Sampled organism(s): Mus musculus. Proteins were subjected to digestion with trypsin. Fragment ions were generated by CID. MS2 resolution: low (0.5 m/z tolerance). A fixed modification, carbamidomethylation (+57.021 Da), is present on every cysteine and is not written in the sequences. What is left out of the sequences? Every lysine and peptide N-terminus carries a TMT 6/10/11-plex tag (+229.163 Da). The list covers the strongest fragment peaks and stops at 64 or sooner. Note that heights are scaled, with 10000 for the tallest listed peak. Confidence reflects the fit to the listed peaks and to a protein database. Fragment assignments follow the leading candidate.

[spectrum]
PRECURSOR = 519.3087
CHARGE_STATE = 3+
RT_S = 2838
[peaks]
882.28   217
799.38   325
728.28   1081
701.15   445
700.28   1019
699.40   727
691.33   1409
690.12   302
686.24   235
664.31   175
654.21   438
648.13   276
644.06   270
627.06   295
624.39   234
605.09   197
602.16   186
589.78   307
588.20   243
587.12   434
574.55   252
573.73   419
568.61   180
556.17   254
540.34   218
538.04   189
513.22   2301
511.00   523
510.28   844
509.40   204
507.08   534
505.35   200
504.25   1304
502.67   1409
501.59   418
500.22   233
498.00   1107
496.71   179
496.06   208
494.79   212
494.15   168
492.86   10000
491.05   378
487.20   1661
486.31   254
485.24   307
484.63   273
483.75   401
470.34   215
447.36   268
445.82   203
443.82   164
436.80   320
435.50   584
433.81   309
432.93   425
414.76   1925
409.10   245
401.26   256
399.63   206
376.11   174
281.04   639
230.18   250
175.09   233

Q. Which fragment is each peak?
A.
414.76 y(7)^2
691.33 b(12)^2

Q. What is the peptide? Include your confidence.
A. ALAAGDAIAEIRR [near certain, 98%]

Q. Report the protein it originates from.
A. Dual specificity protein phosphatase 23 (Dusp23, Q6NT99), residues 115 to 127.

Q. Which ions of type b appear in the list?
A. b12.

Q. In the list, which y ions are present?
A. y7.